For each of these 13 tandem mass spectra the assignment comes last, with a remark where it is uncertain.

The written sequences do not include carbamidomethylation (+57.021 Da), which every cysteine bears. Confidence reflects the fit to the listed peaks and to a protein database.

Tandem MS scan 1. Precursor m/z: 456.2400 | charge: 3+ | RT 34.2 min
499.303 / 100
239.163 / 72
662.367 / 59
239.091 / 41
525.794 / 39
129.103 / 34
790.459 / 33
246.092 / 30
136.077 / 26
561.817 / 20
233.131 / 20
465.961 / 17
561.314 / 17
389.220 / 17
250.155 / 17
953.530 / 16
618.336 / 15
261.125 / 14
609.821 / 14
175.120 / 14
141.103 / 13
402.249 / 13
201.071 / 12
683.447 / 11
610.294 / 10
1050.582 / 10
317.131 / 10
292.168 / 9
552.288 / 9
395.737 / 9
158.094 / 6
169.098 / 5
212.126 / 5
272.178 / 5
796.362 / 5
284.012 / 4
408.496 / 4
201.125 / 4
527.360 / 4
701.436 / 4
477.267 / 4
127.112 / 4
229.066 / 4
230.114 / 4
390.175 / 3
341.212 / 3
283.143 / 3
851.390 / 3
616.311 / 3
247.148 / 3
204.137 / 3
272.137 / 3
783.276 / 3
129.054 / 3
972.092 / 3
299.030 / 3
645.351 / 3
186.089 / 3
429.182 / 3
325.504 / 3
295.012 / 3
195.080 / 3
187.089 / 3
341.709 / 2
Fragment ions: y1 at 175.12, y3 at 402.25, y4 at 499.30, y4++ at 250.16, y5 at 662.37, y6 at 790.46, y6++ at 395.74, y7 at 953.53, y7++ at 477.27, y8 at 1050.58, y8++ at 525.79, y9++ at 561.31, y10++ at 618.34, b2 at 246.09, b3 at 317.13, y1-NH3 at 158.09, y2-NH3 at 272.14, y10-NH3++ at 609.82, b2-NH3 at 229.07, b7-NH3 at 851.39, internal AP-CO at 141.10, internal AP at 169.10, internal NA at 186.09, internal PY-CO at 233.13, internal PY at 261.13, internal NAP at 283.14, internal YK at 292.17, internal PYK at 389.22, internal PYKY at 552.29, immonium Y at 136.08, y9++ iso1 at 561.82
Likeliest peptide: MNAPYKYPLNR
Conf.: firm, 99%
Close rivals: none close
Bonds covered: 9 of 10

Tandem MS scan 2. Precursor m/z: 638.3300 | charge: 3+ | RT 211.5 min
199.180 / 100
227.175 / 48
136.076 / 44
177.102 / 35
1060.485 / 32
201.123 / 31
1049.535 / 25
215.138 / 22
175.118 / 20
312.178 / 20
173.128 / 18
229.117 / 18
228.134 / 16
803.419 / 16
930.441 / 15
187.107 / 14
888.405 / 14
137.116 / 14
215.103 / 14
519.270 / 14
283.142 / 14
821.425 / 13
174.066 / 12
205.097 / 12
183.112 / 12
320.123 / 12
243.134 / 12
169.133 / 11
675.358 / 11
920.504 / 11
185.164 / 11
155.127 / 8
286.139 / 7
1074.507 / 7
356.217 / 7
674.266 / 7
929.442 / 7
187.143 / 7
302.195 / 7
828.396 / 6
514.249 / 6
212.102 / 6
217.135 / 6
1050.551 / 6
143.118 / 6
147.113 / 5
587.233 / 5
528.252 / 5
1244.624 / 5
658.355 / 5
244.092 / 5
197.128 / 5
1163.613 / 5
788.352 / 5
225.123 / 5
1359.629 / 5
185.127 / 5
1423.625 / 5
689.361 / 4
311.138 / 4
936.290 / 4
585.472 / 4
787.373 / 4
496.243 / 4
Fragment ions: y1 at 175.12, y4 at 528.25, y7 at 828.40, y8 at 929.44, y9 at 1060.49, y12 at 1359.63, b2 at 227.18, b3 at 356.22, a2 at 199.18, internal VDA at 286.14
Likeliest peptide: IIEVVDAIMTTAQSHQ(+0.98)R
Conf.: good, 95%
Close rivals: none close
Bonds covered: 8 of 16

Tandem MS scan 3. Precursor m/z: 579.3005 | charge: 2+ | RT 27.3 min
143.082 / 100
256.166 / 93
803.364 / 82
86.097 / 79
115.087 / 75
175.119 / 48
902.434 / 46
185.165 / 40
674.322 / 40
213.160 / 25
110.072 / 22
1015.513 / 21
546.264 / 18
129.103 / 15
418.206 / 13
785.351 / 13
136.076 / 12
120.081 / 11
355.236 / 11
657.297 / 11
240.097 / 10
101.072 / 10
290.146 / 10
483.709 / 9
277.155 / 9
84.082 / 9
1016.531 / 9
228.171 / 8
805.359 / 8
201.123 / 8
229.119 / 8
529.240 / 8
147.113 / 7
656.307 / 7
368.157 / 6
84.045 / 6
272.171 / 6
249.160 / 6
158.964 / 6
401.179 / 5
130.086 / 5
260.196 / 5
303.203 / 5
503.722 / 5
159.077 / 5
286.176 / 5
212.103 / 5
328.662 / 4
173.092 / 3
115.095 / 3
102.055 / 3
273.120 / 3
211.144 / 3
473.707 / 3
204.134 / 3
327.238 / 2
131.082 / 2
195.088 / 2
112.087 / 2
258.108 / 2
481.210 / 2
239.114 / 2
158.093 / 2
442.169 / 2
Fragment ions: y1 at 175.12, y2 at 290.15, y3 at 418.21, y4 at 546.26, y5 at 674.32, y6 at 803.36, y7 at 902.43, y8 at 1015.51, b1 at 143.08, b2 at 256.17, b3 at 355.24, y1-NH3 at 158.09, y2-NH3 at 273.12, y3-NH3 at 401.18, y4-NH3 at 529.24, y5-H2O at 656.31, y5-NH3 at 657.30, y5-H2O++ at 328.66, y6-H2O at 785.35, a1 at 115.09, a2 at 228.17, a3 at 327.24, internal LV-CO at 185.17, internal VE-CO at 201.12, internal LV at 213.16, internal VE at 229.12, internal EQ-H2O at 240.10, internal EQ at 258.11, immonium E-H2O at 84.05, immonium L/I at 86.10, immonium Q at 101.07, immonium E at 102.06, immonium R-NH3 at 112.09
Likeliest peptide: (+43.01)-VLVEQQQDR
Conf.: firm, 99%
Close rivals: none close
Bonds covered: 8 of 8

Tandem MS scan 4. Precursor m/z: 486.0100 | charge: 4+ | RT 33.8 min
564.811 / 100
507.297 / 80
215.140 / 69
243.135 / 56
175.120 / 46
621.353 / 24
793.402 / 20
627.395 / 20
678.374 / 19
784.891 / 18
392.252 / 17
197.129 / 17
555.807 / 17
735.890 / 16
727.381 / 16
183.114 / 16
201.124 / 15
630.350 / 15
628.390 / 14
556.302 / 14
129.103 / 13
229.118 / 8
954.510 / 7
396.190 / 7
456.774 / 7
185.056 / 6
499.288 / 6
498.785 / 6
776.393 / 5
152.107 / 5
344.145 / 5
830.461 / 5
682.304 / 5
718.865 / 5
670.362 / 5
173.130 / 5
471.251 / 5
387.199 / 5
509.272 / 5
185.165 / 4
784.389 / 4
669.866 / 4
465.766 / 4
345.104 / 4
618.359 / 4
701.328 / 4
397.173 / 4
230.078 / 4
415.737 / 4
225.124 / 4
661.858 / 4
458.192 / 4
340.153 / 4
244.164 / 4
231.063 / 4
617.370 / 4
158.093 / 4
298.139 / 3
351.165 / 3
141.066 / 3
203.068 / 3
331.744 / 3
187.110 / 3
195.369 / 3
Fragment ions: y1 at 175.12, y5 at 627.40, y6++ at 392.25, y7++ at 456.77, y8++ at 507.30, y9++ at 564.81, y10++ at 621.35, y11++ at 678.37, y12++ at 735.89, y13++ at 793.40, b2 at 243.14, b4 at 471.25, y1-NH3 at 158.09, y8-NH3++ at 498.79, y9-H2O++ at 555.81, y9-NH3++ at 556.30, y11-NH3++ at 669.87, y12-NH3++ at 727.38, y13-NH3++ at 784.89, b2-H2O at 225.12, b6-H2O at 682.30, a2 at 215.14, internal PV at 197.13, internal LD-CO at 201.12, internal DD-CO at 203.07, internal LD at 229.12, internal DN at 230.08, internal DD at 231.06, internal LDD at 344.15, internal DDN at 345.10, internal TER at 387.20, internal LDDN at 458.19, y8-NH3++ iso1 at 499.29, y11-NH3++ iso1 at 670.36
Likeliest peptide: LELDDNLDTERPVQKR
Conf.: firm, 99%
Close rivals: none close
Bonds covered: 11 of 15

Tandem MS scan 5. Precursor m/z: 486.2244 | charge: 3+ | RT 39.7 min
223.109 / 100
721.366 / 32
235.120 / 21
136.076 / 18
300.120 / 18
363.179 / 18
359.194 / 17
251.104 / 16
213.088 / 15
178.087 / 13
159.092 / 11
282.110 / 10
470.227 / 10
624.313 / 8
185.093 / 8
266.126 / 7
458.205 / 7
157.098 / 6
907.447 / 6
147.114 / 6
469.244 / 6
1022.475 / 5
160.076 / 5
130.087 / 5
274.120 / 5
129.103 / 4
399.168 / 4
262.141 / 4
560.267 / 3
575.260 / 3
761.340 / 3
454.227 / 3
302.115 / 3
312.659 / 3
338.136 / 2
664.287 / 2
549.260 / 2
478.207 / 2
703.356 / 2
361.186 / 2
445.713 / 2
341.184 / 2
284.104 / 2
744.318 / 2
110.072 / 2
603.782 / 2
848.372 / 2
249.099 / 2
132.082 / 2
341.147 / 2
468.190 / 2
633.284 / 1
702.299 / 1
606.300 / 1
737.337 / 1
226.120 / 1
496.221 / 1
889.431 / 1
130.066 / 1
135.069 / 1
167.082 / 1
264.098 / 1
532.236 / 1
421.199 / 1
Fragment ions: y1 at 147.11, y2 at 262.14, y3 at 359.19, y5 at 624.31, y5++ at 312.66, y6 at 721.37, y6++ at 361.19, y7 at 907.45, y7++ at 454.23, y8 at 1022.48, y9++ at 560.27, y10++ at 603.78, b2 at 251.10, b3 at 338.14, y1-H2O at 129.10, y1-NH3 at 130.09, y3-H2O at 341.18, y4-H2O at 469.24, y4-NH3 at 470.23, y7-NH3++ at 445.71, a2 at 223.11, internal SP-CO at 157.10, internal SP-H2O at 167.08, internal SP at 185.09, internal PD at 213.09, internal QP at 226.12, internal PH at 235.12, internal HQ at 266.13, internal DW-CO at 274.12, internal SPD-H2O at 282.11, internal SPD at 300.12, internal DW at 302.12, internal QPN(+0.98) at 341.15, internal PHQ at 363.18, internal PDW at 399.17, internal WPH at 421.20, internal HQPN(+0.98) at 478.21, internal PDWP at 496.22, internal WPHQ at 549.26, internal PHQPN(+0.98) at 575.26, internal PDWPH at 633.28, internal PDWPHQ at 761.34, immonium H at 110.07, immonium Y at 136.08, immonium W at 159.09
Likeliest peptide: SYSPDWPHQPN(+0.98)K
Conf.: firm, 99%
Close rivals: none close
Bonds covered: 9 of 11

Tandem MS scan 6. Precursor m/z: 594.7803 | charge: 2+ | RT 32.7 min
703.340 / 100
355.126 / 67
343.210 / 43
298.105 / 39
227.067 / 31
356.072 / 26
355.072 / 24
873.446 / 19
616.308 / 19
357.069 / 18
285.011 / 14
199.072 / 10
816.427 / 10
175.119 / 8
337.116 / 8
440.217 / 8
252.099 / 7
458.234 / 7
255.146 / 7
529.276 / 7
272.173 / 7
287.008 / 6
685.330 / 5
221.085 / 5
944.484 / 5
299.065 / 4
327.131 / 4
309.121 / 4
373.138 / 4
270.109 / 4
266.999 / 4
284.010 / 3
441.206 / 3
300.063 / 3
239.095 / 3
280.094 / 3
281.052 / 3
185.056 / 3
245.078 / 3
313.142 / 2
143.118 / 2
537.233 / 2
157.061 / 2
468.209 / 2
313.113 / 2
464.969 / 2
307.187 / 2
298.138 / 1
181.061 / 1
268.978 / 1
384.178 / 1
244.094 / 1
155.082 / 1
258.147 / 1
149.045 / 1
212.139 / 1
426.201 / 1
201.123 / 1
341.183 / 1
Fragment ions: y1 at 175.12, y2 at 272.17, y3 at 343.21, y4 at 458.23, y5 at 529.28, y6 at 616.31, y7 at 703.34, y8 at 816.43, y9 at 873.45, y10 at 944.48, b2 at 245.08, b4 at 373.14, y2-NH3 at 255.15, y4-NH3 at 441.21, y7-H2O at 685.33, b2-H2O at 227.07, b3-H2O at 298.11, b4-H2O at 355.13, b5-H2O at 468.21, internal IS at 201.12, internal DAG at 244.09, internal GIS at 258.15
Likeliest peptide: (+42.01)-SDAGISSADAPR
Conf.: firm, 99%
Close rivals: none close
Bonds covered: 10 of 11

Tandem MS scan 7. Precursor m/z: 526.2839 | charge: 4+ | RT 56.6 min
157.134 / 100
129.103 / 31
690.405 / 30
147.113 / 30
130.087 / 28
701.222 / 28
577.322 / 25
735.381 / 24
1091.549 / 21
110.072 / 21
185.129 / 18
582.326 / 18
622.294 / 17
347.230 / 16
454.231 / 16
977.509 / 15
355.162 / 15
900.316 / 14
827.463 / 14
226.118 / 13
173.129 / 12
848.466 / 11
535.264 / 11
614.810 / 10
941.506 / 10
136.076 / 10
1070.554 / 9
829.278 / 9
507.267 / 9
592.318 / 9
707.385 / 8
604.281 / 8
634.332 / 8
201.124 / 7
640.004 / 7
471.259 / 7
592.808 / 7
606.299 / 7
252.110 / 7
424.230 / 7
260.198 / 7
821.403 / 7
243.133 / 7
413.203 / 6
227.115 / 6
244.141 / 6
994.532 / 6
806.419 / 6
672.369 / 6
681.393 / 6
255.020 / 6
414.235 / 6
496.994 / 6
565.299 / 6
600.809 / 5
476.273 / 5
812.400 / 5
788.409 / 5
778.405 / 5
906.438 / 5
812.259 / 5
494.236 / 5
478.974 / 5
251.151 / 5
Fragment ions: y1 at 147.11, y2 at 260.20, y3 at 347.23, y4 at 476.27, y5 at 577.32, y6 at 690.41, y7 at 827.46, y7++ at 414.24, y8 at 941.51, y8++ at 471.26, y9 at 1070.55, y10++ at 592.32, y16+++ at 640.00, b2 at 185.13, b7 at 806.42, y1-H2O at 129.10, y1-NH3 at 130.09, b7-H2O at 788.41, a2 at 157.13, internal LS-CO at 173.13, internal LS at 201.12, internal LE at 243.13, internal SR at 244.14, internal HL at 251.15, internal NH at 252.11, internal LENH at 494.24, internal SRYQ at 535.26, immonium H at 110.07, immonium Y at 136.08
Likeliest peptide: ALSRYQSILENHLTESIK
Conf.: good, 90%
Close rivals: none close
Bonds covered: 12 of 17

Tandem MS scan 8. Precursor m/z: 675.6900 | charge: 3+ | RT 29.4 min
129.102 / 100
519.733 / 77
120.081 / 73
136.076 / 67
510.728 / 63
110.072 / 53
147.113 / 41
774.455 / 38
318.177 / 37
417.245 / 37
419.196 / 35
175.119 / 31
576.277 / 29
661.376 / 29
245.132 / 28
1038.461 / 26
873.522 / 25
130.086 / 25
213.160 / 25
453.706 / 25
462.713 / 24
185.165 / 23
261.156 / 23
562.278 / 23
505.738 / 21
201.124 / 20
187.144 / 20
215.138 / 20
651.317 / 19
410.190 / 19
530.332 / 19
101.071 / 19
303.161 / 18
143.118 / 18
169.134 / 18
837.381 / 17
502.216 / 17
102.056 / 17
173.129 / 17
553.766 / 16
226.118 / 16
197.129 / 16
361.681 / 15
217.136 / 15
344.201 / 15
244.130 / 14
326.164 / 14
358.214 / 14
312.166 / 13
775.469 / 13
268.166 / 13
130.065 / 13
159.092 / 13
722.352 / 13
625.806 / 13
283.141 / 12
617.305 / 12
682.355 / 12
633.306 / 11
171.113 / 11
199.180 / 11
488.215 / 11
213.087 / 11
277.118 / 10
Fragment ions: y1 at 147.11, y2 at 261.16, y3 at 318.18, y4 at 417.25, y5 at 530.33, y6 at 661.38, y7 at 774.46, y8 at 873.52, b5 at 651.32, b5++ at 326.16, b6 at 722.35, b6++ at 361.68, b7 at 837.38, b7++ at 419.20, b8++ at 462.71, b9 at 1038.46, b9++ at 519.73, b10++ at 576.28, b11++ at 625.81, b12++ at 682.36, y1-H2O at 129.10, y1-NH3 at 130.09, y2-NH3 at 244.13, b5-H2O at 633.31, b7-H2O++ at 410.19, b8-H2O++ at 453.71, b9-H2O++ at 510.73, a1 at 102.06, a2 at 215.14, internal IV-CO at 185.17, internal IV at 213.16, internal IM-CO at 217.14, internal IM at 245.13, internal VIM at 344.20, internal IML at 358.21, immonium H at 110.07
Likeliest peptide: ELRDHADSNIVIMLVGNK as its M+1 isotope
Conf.: good, 90%
Close rivals: none close
Bonds covered: 13 of 17

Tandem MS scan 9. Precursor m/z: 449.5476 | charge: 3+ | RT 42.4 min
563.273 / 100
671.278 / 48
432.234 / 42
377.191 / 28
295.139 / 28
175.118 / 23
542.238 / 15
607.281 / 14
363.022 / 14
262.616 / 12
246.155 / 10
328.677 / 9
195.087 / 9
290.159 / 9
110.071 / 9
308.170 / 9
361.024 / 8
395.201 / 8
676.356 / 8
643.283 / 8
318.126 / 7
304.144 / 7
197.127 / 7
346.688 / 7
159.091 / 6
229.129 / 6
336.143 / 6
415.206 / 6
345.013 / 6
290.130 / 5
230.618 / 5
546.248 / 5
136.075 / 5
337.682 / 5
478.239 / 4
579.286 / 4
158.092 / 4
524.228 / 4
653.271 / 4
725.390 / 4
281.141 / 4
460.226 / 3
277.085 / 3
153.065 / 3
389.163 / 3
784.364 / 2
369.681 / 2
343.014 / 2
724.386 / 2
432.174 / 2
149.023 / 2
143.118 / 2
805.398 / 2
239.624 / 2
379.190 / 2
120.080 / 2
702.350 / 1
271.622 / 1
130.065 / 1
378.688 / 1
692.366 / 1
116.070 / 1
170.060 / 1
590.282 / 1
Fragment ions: y1 at 175.12, y2 at 246.16, y3 at 432.23, y4 at 563.27, y5 at 676.36, y6 at 805.40, b2 at 195.09, b3 at 308.17, b4 at 395.20, b5 at 542.24, b5++ at 271.62, b6 at 671.28, b6++ at 336.14, b7 at 784.36, y1-NH3 at 158.09, y2-NH3 at 229.13, y3-NH3 at 415.21, y4-NH3 at 546.25, b3-H2O at 290.16, b4-H2O at 377.19, b5-CH4SO at 478.24, b5-H2O at 524.23, b5-H2O++ at 262.62, b6-CH4SO at 607.28, b6-H2O at 653.27, a6 at 643.28, internal M(+15.99)E at 277.09, internal MW-CO at 290.13, internal MW at 318.13, internal MWA at 389.16, immonium H at 110.07, immonium W at 159.09
Likeliest peptide: HGLSM(+15.99)EIMWAR
Conf.: firm, 99%
Close rivals: none close
Bonds covered: 9 of 10

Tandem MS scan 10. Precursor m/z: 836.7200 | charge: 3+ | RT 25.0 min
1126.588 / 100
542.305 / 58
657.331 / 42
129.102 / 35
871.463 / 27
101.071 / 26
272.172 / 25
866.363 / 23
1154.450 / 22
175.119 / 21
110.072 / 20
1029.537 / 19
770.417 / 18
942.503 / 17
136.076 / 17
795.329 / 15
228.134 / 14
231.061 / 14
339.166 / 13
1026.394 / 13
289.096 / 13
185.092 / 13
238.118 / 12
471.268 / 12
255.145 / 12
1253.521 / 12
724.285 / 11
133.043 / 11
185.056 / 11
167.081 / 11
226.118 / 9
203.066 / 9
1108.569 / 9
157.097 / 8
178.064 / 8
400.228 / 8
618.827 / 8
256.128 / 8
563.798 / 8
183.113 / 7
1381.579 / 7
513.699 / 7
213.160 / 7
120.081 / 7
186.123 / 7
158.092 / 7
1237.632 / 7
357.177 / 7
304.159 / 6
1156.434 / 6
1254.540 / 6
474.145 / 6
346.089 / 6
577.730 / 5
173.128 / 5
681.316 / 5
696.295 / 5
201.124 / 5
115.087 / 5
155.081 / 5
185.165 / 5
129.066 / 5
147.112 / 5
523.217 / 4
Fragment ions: y1 at 175.12, y2 at 272.17, y3 at 400.23, y4 at 471.27, y5 at 542.31, y6 at 657.33, y7 at 770.42, y8 at 871.46, y9 at 942.50, y10 at 1029.54, y11 at 1126.59, y11++ at 563.80, b2 at 231.06, b3 at 346.09, b5 at 474.15, b7 at 724.29, b8 at 795.33, b9 at 866.36, b10 at 1026.39, b10++ at 513.70, b11 at 1154.45, b11++ at 577.73, b12 at 1253.52, b13 at 1381.58, y1-NH3 at 158.09, y2-NH3 at 255.15, y11-H2O at 1108.57, y12-H2O++ at 618.83, a2 at 203.07, a7 at 696.30, internal GA at 129.07, internal PS-CO at 157.10, internal PS-H2O at 167.08, internal PS at 185.09, internal QP at 226.12, internal QV at 228.13, internal PSA-H2O at 238.12, internal PSA at 256.13, internal CQ at 289.10, internal DGAL at 357.18, immonium Q at 101.07, immonium H at 110.07, immonium C(cam) at 133.04
Likeliest peptide: DDDGALHAACQVQPSATLDAAQPR as its M+1 isotope
Conf.: fair, 70%
Close rivals: DDDGALHAACQVQ(+0.98)PSATLDAAQPR - speculative, 20%

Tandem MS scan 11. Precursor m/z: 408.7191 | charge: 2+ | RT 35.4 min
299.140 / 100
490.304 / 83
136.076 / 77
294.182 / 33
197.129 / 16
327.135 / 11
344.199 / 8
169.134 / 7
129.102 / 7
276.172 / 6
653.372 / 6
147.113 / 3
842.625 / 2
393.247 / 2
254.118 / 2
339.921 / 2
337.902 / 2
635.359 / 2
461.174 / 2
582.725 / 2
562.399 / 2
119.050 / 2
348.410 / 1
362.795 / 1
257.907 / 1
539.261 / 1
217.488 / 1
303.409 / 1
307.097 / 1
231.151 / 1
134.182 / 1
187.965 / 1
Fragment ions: y1 at 147.11, y2 at 294.18, y3 at 393.25, y4 at 490.30, y5 at 653.37, b2 at 327.14, y1-H2O at 129.10, y2-H2O at 276.17, a2 at 299.14, internal PV-CO at 169.13, internal PV at 197.13, internal PVF at 344.20, immonium Y at 136.08
Likeliest peptide: YYPVFK
Conf.: firm, 99%
Close rivals: none close
Bonds covered: 5 of 5

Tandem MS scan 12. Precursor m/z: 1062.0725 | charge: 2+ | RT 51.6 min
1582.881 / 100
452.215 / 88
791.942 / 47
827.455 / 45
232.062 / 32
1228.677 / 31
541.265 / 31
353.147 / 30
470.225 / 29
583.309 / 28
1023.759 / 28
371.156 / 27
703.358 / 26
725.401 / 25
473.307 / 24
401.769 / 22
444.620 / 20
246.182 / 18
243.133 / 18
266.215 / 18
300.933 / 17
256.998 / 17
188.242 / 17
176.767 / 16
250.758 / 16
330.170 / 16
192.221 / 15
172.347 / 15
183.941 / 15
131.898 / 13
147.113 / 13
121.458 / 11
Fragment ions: y1 at 147.11, y2 at 246.18, y4 at 473.31, y6 at 703.36, y11 at 1228.68, y14 at 1582.88, y14++ at 791.94, y15++ at 827.46, b4 at 371.16, b5 at 470.23, b6 at 541.27, b4-H2O at 353.15, b5-H2O at 452.22, internal PKEEV at 583.31
Likeliest peptide: (-17.03)-QTASVAPKEEVAILDDNLVK
Conf.: good, 90%
Close rivals: none close
Bonds covered: 8 of 19

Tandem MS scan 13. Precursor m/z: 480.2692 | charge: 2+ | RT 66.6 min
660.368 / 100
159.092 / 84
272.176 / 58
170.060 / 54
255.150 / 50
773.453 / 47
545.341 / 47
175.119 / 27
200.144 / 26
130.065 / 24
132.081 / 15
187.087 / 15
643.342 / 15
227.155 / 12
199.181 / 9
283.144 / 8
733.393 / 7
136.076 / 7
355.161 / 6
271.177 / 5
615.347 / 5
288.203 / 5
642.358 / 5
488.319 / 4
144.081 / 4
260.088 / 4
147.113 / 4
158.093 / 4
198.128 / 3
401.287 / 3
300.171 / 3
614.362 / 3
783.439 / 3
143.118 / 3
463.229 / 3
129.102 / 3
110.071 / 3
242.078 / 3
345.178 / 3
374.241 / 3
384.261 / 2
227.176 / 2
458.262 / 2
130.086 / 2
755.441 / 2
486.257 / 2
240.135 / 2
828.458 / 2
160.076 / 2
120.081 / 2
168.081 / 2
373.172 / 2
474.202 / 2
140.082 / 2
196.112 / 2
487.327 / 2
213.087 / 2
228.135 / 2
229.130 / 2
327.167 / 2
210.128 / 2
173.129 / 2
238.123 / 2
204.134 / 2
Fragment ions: y1 at 175.12, y2 at 288.20, y3 at 401.29, y4 at 488.32, y5 at 545.34, y6 at 660.37, y7 at 773.45, b2 at 300.17, y1-NH3 at 158.09, y2-NH3 at 271.18, y3-NH3 at 384.26, y6-H2O at 642.36, y6-NH3 at 643.34, y7-H2O at 755.44, a2 at 272.18, internal LL-CO at 199.18, internal LL at 227.18, internal N(+0.98)GS-H2O at 242.08, internal N(+0.98)GS at 260.09, internal LN(+0.98)GS at 373.17, immonium W at 159.09
Likeliest peptide: WLN(+0.98)GSLLR
Conf.: firm, 99%
Close rivals: none close
Bonds covered: 7 of 7

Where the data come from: Material from Homo sapiens was analysed. Cleaved with trypsin. Frag. method: HCD.